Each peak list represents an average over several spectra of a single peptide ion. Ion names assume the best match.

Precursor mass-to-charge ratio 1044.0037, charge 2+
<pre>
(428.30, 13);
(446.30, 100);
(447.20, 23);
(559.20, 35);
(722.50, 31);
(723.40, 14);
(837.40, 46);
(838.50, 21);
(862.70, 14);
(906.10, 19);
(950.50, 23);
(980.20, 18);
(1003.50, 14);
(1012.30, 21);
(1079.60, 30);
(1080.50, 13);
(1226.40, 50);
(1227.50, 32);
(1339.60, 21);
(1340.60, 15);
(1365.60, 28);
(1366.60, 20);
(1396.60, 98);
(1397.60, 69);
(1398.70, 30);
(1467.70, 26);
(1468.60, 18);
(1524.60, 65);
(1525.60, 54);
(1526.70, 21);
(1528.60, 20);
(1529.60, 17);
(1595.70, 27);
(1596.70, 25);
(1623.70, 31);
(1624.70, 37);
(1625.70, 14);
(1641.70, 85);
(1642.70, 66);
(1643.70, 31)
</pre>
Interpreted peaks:
446.30 → y4
559.20 → y5
722.50 → y6
837.40 → y7
950.50 → y8
1079.60 → y9
1226.40 → y10
1339.60 → y11
1396.60 → y12
1467.70 → y13
1524.60 → y14
1595.70 → y15
862.70 → y16^2
906.10 → y17^2
1365.60 → b13
1528.60 → b14
1641.70 → b15
1623.70 → b15-18
1624.70 → b15-17
447.20 → y4 M+1
723.40 → y6 M+1
838.50 → y7 M+1
1080.50 → y9 M+1
1227.50 → y10 M+1
1340.60 → y11 M+1
1366.60 → b13 M+1
1397.60 → y12 M+1
1468.60 → y13 M+1
1525.60 → y14 M+1
1529.60 → b14 M+1
1596.70 → y15 M+1
1625.70 → b15-17 M+1
1642.70 → b15 M+1
Assignment: YLSQAGAGLM[+15.9949]ELDYLPSDK - almost certain
Theoretical neutral mass: 2085.9929 Da | Matched intensity: 89% | Bonds covered: 14 of 18 | Species: Escherichia coli | Stretches of unproven order: Y1-L2, P16-K19

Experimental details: The sample under study is from Escherichia coli. The spectra were recorded with CID fragmentation. Expect fragment mass errors of up to 0.5 m/z.